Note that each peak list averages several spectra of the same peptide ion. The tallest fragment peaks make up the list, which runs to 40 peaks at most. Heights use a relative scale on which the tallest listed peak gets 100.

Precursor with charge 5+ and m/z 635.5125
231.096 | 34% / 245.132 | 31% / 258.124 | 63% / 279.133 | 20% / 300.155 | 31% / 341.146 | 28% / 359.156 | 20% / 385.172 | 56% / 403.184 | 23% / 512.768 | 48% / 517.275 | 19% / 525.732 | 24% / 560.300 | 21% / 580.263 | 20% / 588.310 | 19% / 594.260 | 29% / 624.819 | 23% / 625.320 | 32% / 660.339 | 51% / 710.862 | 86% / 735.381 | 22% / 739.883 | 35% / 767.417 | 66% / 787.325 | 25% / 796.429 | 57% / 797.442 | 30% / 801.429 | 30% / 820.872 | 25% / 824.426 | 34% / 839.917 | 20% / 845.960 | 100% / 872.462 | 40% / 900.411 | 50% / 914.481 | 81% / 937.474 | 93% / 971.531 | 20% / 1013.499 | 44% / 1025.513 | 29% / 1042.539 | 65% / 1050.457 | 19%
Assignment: HQHPGMSFGAHLPENITAEFVRDEVAAGR (prob. 90%)
Mods: none
Calculated monoisotopic mass: 3172.5261 Da
Explained intensity: 38%
Order not shown by the fragments: H1-H3, P4-G5, M6-A10, P13-E14, F20-R29
Fragment assignments:
231.096 | 34% unassigned / 245.132 | 31% unassigned / 258.124 | 63% unassigned / 279.133 | 20% b5(2+) / 300.155 | 31% int. EVA / 341.146 | 28% int. PEN / 359.156 | 20% unassigned / 385.172 | 56% b3-H2O / 403.184 | 23% b3 / 512.768 | 48% unassigned / 517.275 | 19% unassigned / 525.732 | 24% b10(2+) / 560.300 | 21% y10(2+) / 580.263 | 20% unassigned / 588.310 | 19% unassigned / 594.260 | 29% b11(2+) / 624.819 | 23% y11(2+) / 625.320 | 32% y17(3+) / 660.339 | 51% y12(2+) / 710.862 | 86% y13(2+) / 735.381 | 22% unassigned / 739.883 | 35% unassigned / 767.417 | 66% unassigned / 787.325 | 25% unassigned / 796.429 | 57% unassigned / 797.442 | 30% unassigned / 801.429 | 30% unassigned / 820.872 | 25% b15(2+) / 824.426 | 34% y15(2+) / 839.917 | 20% unassigned / 845.960 | 100% unassigned / 872.462 | 40% unassigned / 900.411 | 50% unassigned / 914.481 | 81% unassigned / 937.474 | 93% y17(2+) / 971.531 | 20% unassigned / 1013.499 | 44% unassigned / 1025.513 | 29% unassigned / 1042.539 | 65% unassigned / 1050.457 | 19% b10

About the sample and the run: Organism of origin: Escherichia coli. Note that fragmentation was by HCD.